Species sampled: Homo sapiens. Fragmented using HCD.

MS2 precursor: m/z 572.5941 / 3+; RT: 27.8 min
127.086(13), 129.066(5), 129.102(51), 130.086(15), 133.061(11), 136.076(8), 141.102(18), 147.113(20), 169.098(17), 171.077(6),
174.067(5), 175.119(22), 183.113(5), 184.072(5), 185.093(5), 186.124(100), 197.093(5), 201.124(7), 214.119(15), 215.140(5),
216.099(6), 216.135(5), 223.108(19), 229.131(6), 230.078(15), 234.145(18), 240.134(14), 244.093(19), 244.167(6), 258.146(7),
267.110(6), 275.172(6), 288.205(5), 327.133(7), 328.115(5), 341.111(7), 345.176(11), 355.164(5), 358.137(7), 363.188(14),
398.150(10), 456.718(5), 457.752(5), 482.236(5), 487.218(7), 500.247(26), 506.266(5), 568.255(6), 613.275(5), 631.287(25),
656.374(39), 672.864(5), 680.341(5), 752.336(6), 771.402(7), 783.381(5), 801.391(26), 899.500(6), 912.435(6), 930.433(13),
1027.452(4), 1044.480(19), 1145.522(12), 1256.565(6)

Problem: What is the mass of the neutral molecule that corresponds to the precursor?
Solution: First m/z − 1.00728, then × 3: 1714.760 Da.

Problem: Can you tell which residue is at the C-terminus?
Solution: Lysine (K)

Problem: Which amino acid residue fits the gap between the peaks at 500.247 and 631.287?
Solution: The separation is 131.040, consistent with methionine (M) at residue mass 131.040.

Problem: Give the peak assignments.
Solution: 147.113 y1 +K, 234.145 y2 +S, 363.188 y3 +E, 500.247 y4 +H, 631.287 y5 +M, 801.391 y7 +GI, 930.433 y8 +E, 1044.480 y9 +N, 1145.522 y10 +T, 214.119 b2 +NV, 129.102 y1-H2O, 130.086 y1-NH3, 216.135 y2-H2O, 345.176 y3-H2O, 482.236 y4-H2O, 613.275 y5-H2O, 783.381 y7-H2O, 456.718 y8-H2O²⁺, 1027.452 y9-NH3, 1256.565 y11-NH3, 197.093 b2-NH3, 186.124 a2, 216.099 int. TN, 230.078 int. ND, 244.093 int. DQ, 267.110 int. HE, 358.137 int. NDQ, 398.150 int. MHE

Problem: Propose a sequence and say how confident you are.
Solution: NVNDQTNEGIMHESK, confident

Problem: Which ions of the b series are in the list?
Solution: b2.